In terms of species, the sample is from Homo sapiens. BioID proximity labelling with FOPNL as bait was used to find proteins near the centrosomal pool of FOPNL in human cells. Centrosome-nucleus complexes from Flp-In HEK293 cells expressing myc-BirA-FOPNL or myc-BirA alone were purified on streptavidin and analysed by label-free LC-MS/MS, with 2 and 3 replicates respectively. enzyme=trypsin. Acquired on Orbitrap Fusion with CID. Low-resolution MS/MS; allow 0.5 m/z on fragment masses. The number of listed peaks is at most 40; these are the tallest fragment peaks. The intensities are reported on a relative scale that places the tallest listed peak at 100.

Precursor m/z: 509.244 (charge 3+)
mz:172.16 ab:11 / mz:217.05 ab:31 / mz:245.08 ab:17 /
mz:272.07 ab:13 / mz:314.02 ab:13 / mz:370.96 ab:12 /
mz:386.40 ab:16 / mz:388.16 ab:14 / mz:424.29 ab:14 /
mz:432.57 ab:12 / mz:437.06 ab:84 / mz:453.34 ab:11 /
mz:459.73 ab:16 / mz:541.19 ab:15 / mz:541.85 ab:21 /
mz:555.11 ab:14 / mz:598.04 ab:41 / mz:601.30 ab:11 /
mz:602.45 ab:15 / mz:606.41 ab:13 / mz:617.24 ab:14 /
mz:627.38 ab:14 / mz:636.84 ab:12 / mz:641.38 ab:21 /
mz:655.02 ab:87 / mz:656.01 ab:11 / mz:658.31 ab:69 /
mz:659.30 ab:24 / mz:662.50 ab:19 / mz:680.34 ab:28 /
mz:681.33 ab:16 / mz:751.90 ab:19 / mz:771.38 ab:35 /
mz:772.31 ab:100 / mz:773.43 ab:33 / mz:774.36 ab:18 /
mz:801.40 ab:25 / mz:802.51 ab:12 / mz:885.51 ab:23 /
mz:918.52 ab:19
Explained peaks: 314.02 b3-H2O | 386.40 y7^2+ | 459.73 y8^2+ | 541.19 y9^2+ | 598.04 y10^2+ | 601.30 y5 | 658.31 y6 | 659.30 y6 isotope | 662.50 y11^2+ | 771.38 y7 | 918.52 y8
Assignment: DSELYFLGTDTHK
Conf.: almost certain, 99%
Modified residues: none; Intensity explained: 28%; Bond coverage: 7 of 12; Source protein: HMG domain-containing protein 4 (HMGXB4, Q9UGU5); Residues: 61-73; Protein's organism: Homo sapiens